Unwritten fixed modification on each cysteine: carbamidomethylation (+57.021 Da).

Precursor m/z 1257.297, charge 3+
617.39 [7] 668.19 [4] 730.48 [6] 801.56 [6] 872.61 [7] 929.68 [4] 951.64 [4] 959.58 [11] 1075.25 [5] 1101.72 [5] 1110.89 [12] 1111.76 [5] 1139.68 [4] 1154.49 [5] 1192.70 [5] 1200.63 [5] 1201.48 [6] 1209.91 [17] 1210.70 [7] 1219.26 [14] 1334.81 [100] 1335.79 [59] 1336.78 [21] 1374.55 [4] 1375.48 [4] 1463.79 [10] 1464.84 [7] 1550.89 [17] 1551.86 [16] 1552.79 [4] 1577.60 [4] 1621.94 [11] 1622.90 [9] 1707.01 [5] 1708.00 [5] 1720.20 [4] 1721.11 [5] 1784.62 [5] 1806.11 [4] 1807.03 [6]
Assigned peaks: y6 = 617.39; y7 +L = 730.48; y8 +A = 801.56; y9 +A = 872.61; y10 +S = 959.58; y13 +PDY = 1334.81; y14 +E = 1463.79; y15 +S = 1550.89; y16 +A = 1621.94; b16 = 1707.01; b17 +V = 1806.11; b20²⁺ +DDI = 1075.25; b21²⁺ +A = 1110.89; b22²⁺ +S = 1154.49; b30²⁺ = 1577.60; b33²⁺ +DAV = 1720.20; b21-H2O²⁺ = 1101.72; b23-H2O²⁺ = 1209.91; y13 isotope = 1335.79; y14 isotope = 1464.84; y15 isotope = 1551.86; y16 isotope = 1622.90; b16 isotope = 1708.00; b17 isotope = 1807.03
Ranking: {"SIVVLDEDGTVVHTQLVDDIASEPDYSAALDAVQGK": "90%"}
Modified residues: none
Molecular formula: C163H261N41O61
Calculated monoisotopic mass: 3768.8582 Da
Bonds covered: 12 of 35
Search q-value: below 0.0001
Protein: Thiol peroxidase (tpx, U1GFK4)
Protein positions: 131-166
Neutral mass: 3768.869 Da

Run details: Species sampled: Cutibacterium granulosum DSM 20700. Protease for the digest: trypsin. The fragmentation method was CID, and the measurements were made on Orbitrap Fusion Lumos. Fragment tolerance: 0.5 m/z.